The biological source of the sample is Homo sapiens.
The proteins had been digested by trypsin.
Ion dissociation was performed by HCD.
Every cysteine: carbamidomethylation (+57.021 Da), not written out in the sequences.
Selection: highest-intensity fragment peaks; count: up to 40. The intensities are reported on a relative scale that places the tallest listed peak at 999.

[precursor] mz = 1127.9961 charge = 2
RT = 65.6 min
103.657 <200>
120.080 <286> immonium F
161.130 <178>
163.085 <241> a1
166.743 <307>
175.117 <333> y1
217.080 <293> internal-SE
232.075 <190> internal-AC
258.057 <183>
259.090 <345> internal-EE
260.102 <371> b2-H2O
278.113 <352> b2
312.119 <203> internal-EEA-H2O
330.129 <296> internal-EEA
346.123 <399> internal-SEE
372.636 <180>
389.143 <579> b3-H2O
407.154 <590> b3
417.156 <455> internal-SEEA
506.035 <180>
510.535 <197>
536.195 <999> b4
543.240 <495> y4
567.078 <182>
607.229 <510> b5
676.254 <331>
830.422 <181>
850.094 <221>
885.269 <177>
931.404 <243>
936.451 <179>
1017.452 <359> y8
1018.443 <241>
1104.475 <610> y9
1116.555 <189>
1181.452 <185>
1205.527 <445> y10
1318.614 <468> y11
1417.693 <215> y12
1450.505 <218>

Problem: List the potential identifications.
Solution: (+43.01)-FSEEACAVLTSPTFEACHR
Certainty: confident, 99%

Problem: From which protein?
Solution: von Willebrand factor (VWF, P04275), residues 579 to 597.

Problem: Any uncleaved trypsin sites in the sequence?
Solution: Missed cleavages: none.

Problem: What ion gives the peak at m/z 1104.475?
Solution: m/z 1104.475: y9, the last 9 residues (SPTFEACHR), charge 1+.

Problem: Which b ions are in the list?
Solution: b2, b3, b4 and b5.